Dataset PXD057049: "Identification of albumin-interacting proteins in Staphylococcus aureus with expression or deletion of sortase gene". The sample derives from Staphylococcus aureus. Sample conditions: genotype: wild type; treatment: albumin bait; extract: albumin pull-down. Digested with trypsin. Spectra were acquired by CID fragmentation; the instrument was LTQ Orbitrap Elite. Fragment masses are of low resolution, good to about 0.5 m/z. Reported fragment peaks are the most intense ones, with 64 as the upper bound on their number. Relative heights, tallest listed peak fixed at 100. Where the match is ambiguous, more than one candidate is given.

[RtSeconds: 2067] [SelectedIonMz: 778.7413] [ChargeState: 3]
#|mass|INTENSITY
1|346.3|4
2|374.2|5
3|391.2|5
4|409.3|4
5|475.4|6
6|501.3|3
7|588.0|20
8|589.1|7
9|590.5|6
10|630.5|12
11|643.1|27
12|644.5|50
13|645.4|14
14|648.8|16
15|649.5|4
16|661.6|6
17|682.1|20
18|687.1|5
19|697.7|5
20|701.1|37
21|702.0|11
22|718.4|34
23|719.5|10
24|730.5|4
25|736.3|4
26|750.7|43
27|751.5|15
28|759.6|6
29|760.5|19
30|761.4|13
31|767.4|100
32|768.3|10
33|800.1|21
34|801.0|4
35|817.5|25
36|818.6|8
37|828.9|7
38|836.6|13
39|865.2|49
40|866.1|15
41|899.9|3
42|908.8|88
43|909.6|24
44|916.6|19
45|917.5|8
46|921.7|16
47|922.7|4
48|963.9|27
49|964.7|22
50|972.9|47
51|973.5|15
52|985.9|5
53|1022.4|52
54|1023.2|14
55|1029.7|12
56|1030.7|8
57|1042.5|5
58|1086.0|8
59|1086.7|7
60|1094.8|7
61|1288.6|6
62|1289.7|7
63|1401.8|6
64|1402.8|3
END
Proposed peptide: QYVQSGDYHNILVVGADKLSK
How sure: 99%
PTMs: none | Theoretical neutral mass: 2333.2016 Da | Precursor error: +0.2 ppm | Bonds covered: 14 of 20 | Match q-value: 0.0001 | Species: Staphylococcus aureus | Measured neutral mass: 2333.202 Da
Peaks accounted for:
  475.4 y4
  590.5 y5
  661.6 y6
  718.4 y7
  817.5 y8
  409.3 y8^2
  916.6 y9
  1029.7 y10
  697.7 y13^2
  836.6 y15^2
  865.2 y16^2
  908.8 y17^2
  972.9 y18^2
  648.8 y18^3
  1022.4 y19^2
  682.1 y19^3
  736.3 y20^3
  391.2 b3
  759.6 b13^2
  374.2 b3-17
  501.3 b4-18
  760.5 b7-18
  588.0 b10-18^2
  1288.6 b11-17
  644.5 b11-18^2
  750.7 b13-18^2
  800.1 b14-18^2
  921.7 b17-18^2
  701.1 b19^3 or b12-18^2
  719.5 y7 M+1
  818.6 y8 M+1
  917.5 y9 M+1
  1030.7 y10 M+1